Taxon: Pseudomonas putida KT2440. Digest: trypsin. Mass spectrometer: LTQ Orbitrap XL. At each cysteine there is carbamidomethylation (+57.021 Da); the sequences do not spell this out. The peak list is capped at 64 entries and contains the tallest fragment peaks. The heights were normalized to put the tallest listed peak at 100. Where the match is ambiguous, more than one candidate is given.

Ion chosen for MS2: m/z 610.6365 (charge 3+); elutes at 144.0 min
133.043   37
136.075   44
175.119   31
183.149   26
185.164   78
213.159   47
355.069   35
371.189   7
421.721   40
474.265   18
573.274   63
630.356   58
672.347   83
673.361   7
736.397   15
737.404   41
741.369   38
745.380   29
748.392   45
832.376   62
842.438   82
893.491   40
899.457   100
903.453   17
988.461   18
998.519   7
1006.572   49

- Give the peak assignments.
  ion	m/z
y1 +R	175.12
y4 +EVA	474.27
y6 +GV	630.36
y7 +D	745.38
y8 +P	842.44
y8^2+	421.72
y9 +G	899.46
y10 +V	998.52
b5	573.27
b6 +V	672.35
b7 +C	832.38
b9 +VG	988.46
imm(C(cam))	133.04

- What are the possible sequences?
  RGEMVVCVGPDGVEVAR
Match confidence: 0.99
Alternatives: none

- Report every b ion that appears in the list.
  b5, b6, b7 and b9.

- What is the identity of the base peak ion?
  You are looking at y9 at m/z 899.457, which corresponds to the last 9 residues (GPDGVEVAR), charge 1+.